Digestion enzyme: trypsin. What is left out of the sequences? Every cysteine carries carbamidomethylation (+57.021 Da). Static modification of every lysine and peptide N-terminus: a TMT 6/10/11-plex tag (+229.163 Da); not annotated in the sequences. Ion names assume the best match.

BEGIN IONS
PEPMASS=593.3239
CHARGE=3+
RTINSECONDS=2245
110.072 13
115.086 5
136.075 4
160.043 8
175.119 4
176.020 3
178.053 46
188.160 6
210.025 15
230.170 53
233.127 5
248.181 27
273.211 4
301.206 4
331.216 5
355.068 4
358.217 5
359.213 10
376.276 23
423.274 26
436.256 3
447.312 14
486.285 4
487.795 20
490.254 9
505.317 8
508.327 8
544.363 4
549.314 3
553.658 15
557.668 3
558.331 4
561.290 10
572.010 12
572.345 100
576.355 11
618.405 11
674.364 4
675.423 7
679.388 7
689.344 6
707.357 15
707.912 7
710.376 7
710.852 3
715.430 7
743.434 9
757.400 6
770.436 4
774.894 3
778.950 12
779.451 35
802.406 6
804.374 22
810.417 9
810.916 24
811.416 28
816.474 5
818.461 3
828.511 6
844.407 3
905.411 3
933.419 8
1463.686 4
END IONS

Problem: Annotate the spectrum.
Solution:
376.276 y1+
447.312 y2+
576.355 y3+
423.274 y5++
487.795 y6++
710.376 y10++
359.213 b1+
490.254 b2+
561.290 b3+
689.344 b4+
804.374 b5+
933.419 b6+
715.430 y4-NH3+
358.217 y4-NH3++
828.511 y5-NH3+
331.216 a1+
230.170 tag ion

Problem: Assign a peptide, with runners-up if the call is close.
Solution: EMAQDELREAK
Assignment confidence: 0.99

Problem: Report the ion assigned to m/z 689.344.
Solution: The signal at m/z 689.344 is annotated b4+: the first 4 residues (EMAQ), charge 1+.

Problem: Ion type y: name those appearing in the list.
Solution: y1, y2, y3, y5, y6 and y10.

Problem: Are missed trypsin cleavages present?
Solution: Cleavage was missed after R8, for a total of 1.

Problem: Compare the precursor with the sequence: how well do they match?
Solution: +3.0 ppm, based on a calculated m/z of 593.3221.